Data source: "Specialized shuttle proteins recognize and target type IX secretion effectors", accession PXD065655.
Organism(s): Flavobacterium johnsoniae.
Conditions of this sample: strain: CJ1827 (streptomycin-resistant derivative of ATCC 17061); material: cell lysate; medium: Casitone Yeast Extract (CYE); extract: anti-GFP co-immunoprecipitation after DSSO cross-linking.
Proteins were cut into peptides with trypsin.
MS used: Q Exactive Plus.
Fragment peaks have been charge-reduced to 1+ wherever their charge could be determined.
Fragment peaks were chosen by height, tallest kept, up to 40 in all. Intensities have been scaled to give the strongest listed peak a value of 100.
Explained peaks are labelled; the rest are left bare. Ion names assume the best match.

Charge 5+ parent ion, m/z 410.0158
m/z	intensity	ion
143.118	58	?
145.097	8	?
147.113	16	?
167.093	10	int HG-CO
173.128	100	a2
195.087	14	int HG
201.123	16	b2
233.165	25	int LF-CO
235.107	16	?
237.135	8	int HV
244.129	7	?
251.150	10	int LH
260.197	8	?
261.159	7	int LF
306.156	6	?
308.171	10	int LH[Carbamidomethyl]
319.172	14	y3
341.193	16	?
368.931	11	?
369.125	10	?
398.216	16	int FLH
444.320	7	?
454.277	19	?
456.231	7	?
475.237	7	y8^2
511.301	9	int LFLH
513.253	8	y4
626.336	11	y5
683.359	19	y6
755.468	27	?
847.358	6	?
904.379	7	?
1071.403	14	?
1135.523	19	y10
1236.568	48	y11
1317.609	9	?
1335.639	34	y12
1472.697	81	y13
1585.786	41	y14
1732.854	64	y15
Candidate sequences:
#1 SILFLHVTGEEHGLH[Carbamidomethyl]GSR (70%)